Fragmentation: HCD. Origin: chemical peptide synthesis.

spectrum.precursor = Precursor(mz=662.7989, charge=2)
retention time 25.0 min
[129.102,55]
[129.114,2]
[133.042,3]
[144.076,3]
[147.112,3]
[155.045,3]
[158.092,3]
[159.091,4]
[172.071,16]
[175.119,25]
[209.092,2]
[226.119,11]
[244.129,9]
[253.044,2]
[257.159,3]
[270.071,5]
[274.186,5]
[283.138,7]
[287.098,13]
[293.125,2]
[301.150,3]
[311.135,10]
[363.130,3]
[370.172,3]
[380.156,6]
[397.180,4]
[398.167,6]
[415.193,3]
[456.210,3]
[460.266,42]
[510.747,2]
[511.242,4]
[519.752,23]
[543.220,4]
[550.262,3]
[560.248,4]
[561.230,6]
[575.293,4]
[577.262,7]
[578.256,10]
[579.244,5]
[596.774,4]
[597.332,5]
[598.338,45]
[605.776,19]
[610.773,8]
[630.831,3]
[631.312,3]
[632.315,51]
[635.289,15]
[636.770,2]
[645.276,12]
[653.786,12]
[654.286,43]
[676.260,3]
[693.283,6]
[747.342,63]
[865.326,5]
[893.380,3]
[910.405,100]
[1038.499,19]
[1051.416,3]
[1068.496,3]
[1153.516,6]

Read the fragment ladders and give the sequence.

The neutral mass is 1323.583 Da for the 2+ precursor at m/z 662.7989.

From a start of water plus a proton (19.018), the y ions read from the C-terminal end:
y1 175.119: +156.101 = R
y2 274.186: +99.067 = V
y3 460.266: +186.080 = W
y4 575.293: +115.027 = D
y5 632.315: +57.022 = G
y6 747.342: +115.027 = D
y7 910.405: +163.063 = Y
y8 1038.499: +128.094 = K
y9 1153.516: +115.017 = D
Gap from the last y ion to MH+: 171.07 = perhaps G + N (order unknown)

The b ions, taken from the N-terminus, build up from a proton (1.007):
b2 172.071: +171.064 = perhaps G + N (order unknown)
b3 287.098: +115.027 = D
b4 415.193: +128.095 = K
b5 578.256: +163.063 = Y
b6 693.283: +115.027 = D
b8 865.326: +172.043 = perhaps D + G (order unknown)
b9 1051.416: +186.090 = W
The gap from the last b ion to the whole peptide (MH+, less water) is 255.16, which corresponds to perhaps R + V (order unknown)

So far the sequence reads [171.064]DKYDGDWVR, with masses in place of the unread parts.

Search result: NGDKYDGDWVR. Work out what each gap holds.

171.064: NG, 171.064 by calculation
The peptide's calculated mass is 1323.584 Da.

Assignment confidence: near certain
Labelled peaks: 129.114 [R immonium]; 144.076 [a2]; 155.045 [b2-NH3]; 158.092 [y1-NH3]; 159.091 [W immonium]; 172.071 [b2]; 175.119 [y1]; 244.129 [DK internal]; 257.159 [y2-NH3]; 270.071 [b3-NH3]; 274.186 [y2]; 287.098 [b3]; 301.150 [GDK internal]; 397.180 [b4-H2O]; 398.167 [b4-NH3]; 415.193 [b4]; 460.266 [y3]; 510.747 [y8-H2O²⁺]; 511.242 [y8-NH3²⁺]; 519.752 [y8²⁺]; 550.262 [a5]; 560.248 [b5-H2O]; 561.230 [b5-NH3]; 575.293 [y4]; 577.262 [y9²⁺]; 578.256 [b5]; 596.774 [y10-H2O²⁺]; 605.776 [y10²⁺]; 632.315 [y5]; 654.286 [parent-NH3²⁺]; 676.260 [b6-NH3]; 693.283 [b6]; 747.342 [y6]; 865.326 [b8]; 893.380 [y7-NH3]; 910.405 [y7]; 1038.499 [y8]; 1051.416 [b9]; 1153.516 [y9]